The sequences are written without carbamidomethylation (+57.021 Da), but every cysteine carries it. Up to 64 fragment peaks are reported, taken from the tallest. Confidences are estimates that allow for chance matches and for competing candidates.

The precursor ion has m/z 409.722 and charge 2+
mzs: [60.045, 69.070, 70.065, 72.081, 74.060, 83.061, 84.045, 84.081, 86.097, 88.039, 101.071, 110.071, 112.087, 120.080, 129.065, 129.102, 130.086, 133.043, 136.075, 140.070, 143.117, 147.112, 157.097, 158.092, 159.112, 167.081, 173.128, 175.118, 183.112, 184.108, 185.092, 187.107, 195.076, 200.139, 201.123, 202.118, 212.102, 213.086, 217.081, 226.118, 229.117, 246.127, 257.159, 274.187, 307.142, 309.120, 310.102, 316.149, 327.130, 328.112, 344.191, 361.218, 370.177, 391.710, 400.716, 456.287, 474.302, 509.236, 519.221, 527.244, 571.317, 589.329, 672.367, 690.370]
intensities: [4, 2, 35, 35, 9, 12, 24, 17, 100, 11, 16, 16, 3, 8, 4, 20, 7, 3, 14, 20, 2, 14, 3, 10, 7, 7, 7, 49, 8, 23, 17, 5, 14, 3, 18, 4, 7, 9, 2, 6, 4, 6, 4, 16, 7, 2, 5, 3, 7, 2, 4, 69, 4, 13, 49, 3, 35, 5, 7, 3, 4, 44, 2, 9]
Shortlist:
* QTDLSVR (99%)
Mods: none; Formula: C33H59N11O13; Taxon: Mytilus edulis; Observed mass: 817.429 Da; Order not fixed by the main ion series: none
Labelled peaks: 175.118 y1 | 274.187 y2 | 361.218 y3 | 474.302 y4 | 589.329 y5 | 690.370 y6 | 158.092 y1-NH3 | 257.159 y2-NH3 | 344.191 y3-NH3 | 456.287 y4-H2O | 571.317 y5-H2O | 672.367 y6-H2O | 212.102 b2-H2O | 213.086 b2-NH3 | 327.130 b3-H2O | 328.112 b3-NH3 | 527.244 b5-H2O | 101.071 a1 | 202.118 a2 | 400.716 parent-H2O(2+) | 159.112 internal-SV-CO | 173.128 internal-LS-CO | 183.112 internal-LS-H2O | 187.107 internal-SV | 201.123 internal-LS | 217.081 internal-TD | 229.117 internal-DL | 316.149 internal-DLS | 60.045 S immonium | 72.081 V immonium | 74.060 T immonium | 84.045 Q-NH3 immonium | 86.097 L/I immonium | 88.039 D immonium | 112.087 R-NH3 immonium

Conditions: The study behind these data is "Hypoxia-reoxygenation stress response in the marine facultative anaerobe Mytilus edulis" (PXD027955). The origin of the sample is Mytilus edulis. Conditions of this sample: material: digestive gland mitochondria; extract: phosphoprotein enrichment; treatment: normoxic control. Cleaved with trypsin. Analysis was carried out on Q Exactive.